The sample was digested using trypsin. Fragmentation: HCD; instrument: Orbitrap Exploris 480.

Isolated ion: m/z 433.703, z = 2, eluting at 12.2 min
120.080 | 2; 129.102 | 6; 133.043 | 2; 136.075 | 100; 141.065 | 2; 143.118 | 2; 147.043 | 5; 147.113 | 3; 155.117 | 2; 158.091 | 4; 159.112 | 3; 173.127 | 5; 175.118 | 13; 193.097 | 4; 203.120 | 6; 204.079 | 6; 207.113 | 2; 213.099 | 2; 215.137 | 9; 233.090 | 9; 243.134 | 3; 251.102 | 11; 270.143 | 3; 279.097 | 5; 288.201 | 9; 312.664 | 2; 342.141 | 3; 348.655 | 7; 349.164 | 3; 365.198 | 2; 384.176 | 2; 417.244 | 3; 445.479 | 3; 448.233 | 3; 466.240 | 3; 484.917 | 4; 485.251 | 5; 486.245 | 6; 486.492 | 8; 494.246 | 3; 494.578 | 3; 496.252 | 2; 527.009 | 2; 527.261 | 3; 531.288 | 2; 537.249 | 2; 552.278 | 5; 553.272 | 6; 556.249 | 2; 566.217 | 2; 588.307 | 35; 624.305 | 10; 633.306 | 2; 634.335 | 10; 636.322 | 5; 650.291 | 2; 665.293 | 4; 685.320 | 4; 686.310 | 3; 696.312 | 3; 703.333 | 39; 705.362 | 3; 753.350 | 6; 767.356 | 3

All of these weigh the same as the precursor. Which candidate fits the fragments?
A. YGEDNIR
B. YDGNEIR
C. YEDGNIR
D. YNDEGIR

B
Matched b and y ions by option: 3 for A, 7 for B, 3 for C and 3 for D.

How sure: 0.99
Peak assignments:
175.12	y1 +R
288.20	y2 +I
417.24	y3 +E
531.29	y4 +N
588.31	y5 +G
703.33	y6 +D
279.10	b2 +YD
158.09	y1-NH3
685.32	y6-H2O
686.31	y6-NH3
251.10	a2
215.14	internal EI-CO
243.13	internal EI
136.08	Imm-Y